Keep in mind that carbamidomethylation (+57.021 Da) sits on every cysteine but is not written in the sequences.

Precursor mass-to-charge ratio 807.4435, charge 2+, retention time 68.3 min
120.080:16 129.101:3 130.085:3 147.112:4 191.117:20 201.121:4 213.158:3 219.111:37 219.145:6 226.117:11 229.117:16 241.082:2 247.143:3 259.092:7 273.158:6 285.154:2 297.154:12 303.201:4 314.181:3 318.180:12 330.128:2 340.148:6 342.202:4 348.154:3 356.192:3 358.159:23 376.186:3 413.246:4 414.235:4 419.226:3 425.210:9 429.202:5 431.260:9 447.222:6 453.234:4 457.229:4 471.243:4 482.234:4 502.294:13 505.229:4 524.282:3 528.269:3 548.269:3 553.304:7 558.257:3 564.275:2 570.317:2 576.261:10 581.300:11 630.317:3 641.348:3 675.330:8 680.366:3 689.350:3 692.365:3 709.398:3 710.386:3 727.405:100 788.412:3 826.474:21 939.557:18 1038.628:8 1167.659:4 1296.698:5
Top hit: AFVEEVLVPQAQGVK (confidence 99%)
PTMs: none
Chemical formula: C74H120N18O22
Theoretical neutral mass: 1612.8825 Da
Explained intensity: 88%
Cleavages seen: 11 of 14
Protein's organism: Nitrospira moscoviensis
Assigned peaks: 120.080 = immonium F; 129.101 = y(1)-H2O+; 130.085 = y(1)-NH3+; 147.112 = y(1)+; 191.117 = a(2)+; 201.121 = int. VE-CO; 213.158 = int. VL; 219.111 = b(2)+; 226.117 = int. PQ; 229.117 = int. VE; 241.082 = int. EE-H2O; 247.143 = int. FV; 259.092 = int. EE; 285.154 = int. QGV; 297.154 = int. PQA; 303.201 = y(3)+; 318.180 = b(3)+; 340.148 = int. VEE-H2O; 342.202 = int. EVL; 356.192 = int. AQGV; 358.159 = int. VEE; 376.186 = int. FVE; 413.246 = y(4)-H2O+; 414.235 = y(4)-NH3+; 419.226 = a(4)+; 425.210 = int. PQAQ; 431.260 = y(4)+; 447.222 = b(4)+; 457.229 = int. VEEV; 471.243 = int. EEVL; 482.234 = int. PQAQG; 502.294 = y(5)+; 505.229 = int. FVEE; 548.269 = a(5)+; 558.257 = b(5)-H2O+; 576.261 = b(5)+; 581.300 = int. PQAQGV; 675.330 = b(6)+; 710.386 = y(7)-NH3+; 727.405 = y(7)+; 788.412 = b(7)+; 826.474 = y(8)+; 939.557 = y(9)+; 1038.628 = y(10)+; 1167.659 = y(11)+; 1296.698 = y(12)+

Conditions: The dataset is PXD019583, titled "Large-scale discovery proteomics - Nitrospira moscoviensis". The sample is from Nitrospira moscoviensis. Conditions of this sample: run type: fraction series; strain: M-1; genome: NZ_CP011801.1; material: cells; medium: NOB mineral salts medium with nitrite; setting: membrane bioreactor, steady state; extract: soluble protein fraction, high pH reversed-phase fractionated; fraction: high pH fraction 4. Protein cleavage by trypsin. Acquisition was done on Q Exactive.